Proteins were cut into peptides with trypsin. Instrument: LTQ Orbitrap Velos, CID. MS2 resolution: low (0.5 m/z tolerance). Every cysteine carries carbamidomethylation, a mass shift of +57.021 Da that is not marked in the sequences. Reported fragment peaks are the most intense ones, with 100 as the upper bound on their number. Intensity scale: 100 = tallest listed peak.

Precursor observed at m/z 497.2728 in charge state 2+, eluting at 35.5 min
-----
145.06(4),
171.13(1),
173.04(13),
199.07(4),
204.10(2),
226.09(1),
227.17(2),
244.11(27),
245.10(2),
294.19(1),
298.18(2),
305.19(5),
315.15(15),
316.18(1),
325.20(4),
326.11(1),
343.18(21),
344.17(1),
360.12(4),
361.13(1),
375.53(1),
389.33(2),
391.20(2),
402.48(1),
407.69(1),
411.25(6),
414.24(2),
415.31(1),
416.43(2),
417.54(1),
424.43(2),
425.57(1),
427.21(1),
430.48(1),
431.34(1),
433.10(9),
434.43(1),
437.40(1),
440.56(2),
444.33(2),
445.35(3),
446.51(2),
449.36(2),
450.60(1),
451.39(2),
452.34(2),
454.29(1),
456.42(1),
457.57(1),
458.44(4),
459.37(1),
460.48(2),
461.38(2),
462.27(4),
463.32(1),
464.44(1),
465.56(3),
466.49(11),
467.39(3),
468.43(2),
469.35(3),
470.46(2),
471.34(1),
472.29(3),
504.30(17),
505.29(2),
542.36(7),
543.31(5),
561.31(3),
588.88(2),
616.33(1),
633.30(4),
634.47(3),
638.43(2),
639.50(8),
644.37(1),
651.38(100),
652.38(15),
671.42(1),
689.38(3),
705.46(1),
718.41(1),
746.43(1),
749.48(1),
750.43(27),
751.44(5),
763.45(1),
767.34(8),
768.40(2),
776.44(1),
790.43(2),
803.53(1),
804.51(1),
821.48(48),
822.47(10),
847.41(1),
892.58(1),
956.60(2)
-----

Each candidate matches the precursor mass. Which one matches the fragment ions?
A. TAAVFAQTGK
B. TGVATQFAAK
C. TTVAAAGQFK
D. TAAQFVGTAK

Answer: A
Compare the matched b and y ions: 19 for A, 6 for B, 5 for C and 10 for D.

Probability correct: 99%
Assigned peaks: 651.38 y6; 821.48 y8; 750.43 y7; 244.11 b3; 343.18 b4; 504.30 y5; 315.15 a4; 652.38 y6 M+1; 173.04 b2; 822.47 y8 M+1; 433.10 y4; 411.25 y8(2+); 751.44 y7 M+1; 305.19 y3; 633.30 y6-H2O; 145.06 a2; 462.27 a5; 325.20 b4-H2O; 472.29 b5-H2O; 561.31 b6; 689.38 b7; 505.29 y5 M+1